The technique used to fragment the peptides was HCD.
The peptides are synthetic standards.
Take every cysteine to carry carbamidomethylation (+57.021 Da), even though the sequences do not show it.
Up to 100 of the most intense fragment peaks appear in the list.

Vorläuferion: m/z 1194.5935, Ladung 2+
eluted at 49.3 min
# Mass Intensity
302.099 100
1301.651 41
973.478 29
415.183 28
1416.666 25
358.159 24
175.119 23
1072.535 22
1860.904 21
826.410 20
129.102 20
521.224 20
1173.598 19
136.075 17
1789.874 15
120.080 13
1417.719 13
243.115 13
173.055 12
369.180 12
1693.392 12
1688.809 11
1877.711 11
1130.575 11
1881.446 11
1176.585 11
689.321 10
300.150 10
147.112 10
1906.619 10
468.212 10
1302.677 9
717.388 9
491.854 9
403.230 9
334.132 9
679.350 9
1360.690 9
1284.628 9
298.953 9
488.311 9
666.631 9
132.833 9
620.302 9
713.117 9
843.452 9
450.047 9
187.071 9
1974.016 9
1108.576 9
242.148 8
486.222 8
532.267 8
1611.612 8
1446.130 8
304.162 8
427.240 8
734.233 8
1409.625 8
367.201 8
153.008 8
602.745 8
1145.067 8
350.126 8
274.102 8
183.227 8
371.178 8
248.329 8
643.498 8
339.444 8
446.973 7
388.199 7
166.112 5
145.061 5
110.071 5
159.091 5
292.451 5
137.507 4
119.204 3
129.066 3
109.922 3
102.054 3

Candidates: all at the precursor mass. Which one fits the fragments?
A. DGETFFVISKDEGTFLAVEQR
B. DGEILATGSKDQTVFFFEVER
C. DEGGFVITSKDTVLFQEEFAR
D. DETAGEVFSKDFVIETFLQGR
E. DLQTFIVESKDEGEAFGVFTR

B, i.e. DGEILATGSKDQTVFFFEVER.

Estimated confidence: very strong
Fragment matches: 175.119 -> y1; 304.162 -> y2; 403.230 -> y3; 532.267 -> y4; 679.350 -> y5; 826.410 -> y6; 973.478 -> y7; 1072.535 -> y8; 1173.598 -> y9; 1301.651 -> y10; 1416.666 -> y11; 1688.809 -> y14; 1789.874 -> y15; 1860.904 -> y16; 1974.016 -> y17; 1108.576 -> y19²⁺; 173.055 -> b2; 302.099 -> b3; 415.183 -> b4; 1284.628 -> y10-NH3; 145.061 -> a2; 274.102 -> a3; 187.071 -> int. GE; 358.159 -> int. EVE; 102.054 -> imm(E); 120.080 -> imm(F)